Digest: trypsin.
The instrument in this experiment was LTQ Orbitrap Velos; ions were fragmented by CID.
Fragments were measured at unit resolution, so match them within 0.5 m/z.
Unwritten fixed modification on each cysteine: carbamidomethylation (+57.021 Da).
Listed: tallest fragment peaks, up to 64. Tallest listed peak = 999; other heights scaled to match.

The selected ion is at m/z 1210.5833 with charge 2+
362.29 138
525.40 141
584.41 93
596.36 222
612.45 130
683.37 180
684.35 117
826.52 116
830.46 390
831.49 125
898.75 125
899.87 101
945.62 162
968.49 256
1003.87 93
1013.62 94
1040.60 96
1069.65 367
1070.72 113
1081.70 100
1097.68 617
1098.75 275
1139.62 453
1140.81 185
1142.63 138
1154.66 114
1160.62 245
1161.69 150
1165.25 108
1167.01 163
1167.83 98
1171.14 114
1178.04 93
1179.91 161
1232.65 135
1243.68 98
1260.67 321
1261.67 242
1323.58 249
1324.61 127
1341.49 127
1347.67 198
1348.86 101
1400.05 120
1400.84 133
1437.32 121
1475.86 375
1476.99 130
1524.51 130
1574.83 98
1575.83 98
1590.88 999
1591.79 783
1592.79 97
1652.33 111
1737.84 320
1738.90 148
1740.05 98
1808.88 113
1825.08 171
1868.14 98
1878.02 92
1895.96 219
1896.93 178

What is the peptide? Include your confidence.
1. LRTQLNQNEYSQDFSAYNTK (firm, 99%)

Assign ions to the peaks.
1590.88 [b13], 1591.79 [b13 iso1], 1097.68 [b9], 830.46 [y7], 1475.86 [b12], 1069.65 [a9], 1260.67 [b10], 1737.84 [b14], 1098.75 [b9 iso1], 968.49 [b8], 1323.58 [y11], 1160.62 [y10], 1261.67 [b10 iso1], 596.36 [y5], 1895.96 [b16], 1347.67 [b11], 683.37 [y6], 1896.93 [b16 iso1], 1825.08 [b15], 945.62 [y8], 1161.69 [y10 iso1], 1738.90 [b14 iso1], 525.40 [y4], 1142.63 [y10-18], 362.29 [y3], 1476.99 [b12 iso1], 612.45 [b5], 1324.61 [y11 iso1], 831.49 [y7 iso1], 826.52 [a7], 1808.88 [y15], 1348.86 [b11 iso1], 1243.68 [b10-17], 584.41 [a5], 1878.02 [b16-18]

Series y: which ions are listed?
y3, y4, y5, y6, y7, y8, y10, y11 and y15.

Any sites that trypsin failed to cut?
After R2; 1 in total.